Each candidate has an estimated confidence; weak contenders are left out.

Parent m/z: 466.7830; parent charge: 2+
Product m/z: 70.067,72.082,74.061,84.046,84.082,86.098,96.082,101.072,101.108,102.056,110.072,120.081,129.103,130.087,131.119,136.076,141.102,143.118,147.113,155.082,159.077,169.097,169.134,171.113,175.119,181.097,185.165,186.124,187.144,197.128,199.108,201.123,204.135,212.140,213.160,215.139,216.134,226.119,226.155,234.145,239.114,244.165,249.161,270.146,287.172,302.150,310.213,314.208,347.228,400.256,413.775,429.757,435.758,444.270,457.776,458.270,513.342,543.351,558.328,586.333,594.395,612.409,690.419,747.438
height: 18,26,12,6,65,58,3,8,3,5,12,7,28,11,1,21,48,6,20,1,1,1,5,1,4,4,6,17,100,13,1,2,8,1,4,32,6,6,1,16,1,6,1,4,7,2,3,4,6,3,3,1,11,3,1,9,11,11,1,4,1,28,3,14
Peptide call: K(cam)GFPVLSK, 0.60; or (cam)-KGFPVLSK, 0.30
Protein's organism: Homo sapiens
Neutral mass: 931.551 Da
Peak annotations (first sequence): [(84.082, "imm. K-NH3"), (86.098, "imm. L/I"), (215.139, "y4-NH3++"), (129.103, "y1-H2O+"), (72.082, "imm. V"), (147.113, "y1+"), (70.067, "imm. P"), (234.145, "y2+"), (747.438, "y7+"), (130.087, "y1-NH3+"), (543.351, "y5+"), (458.270, "precursor-NH3++"), (120.081, "imm. F"), (216.134, "y2-H2O+"), (347.228, "y3+"), (226.119, "b2-NH3+"), (586.333, "b5+"), (310.213, "PVL internal"), (101.108, "imm. K"), (690.419, "y6+"), (302.150, "GFP internal"), (457.776, "precursor-H2O++")]

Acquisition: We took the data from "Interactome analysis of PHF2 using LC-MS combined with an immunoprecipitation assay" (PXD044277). Sample origin: Homo sapiens. The study seeks proteins that interact with the histone demethylase PHF2 in liver cancer cells. HepG2 cells expressing Flag/SBP-tagged PHF2 were lysed, and PHF2 complexes were pulled down with either anti-Flag or streptavidin affinity beads, then identified by LC-MS/MS. Proteins were subjected to digestion with trypsin. The instrument was Q Exactive, and the fragmentation method was HCD.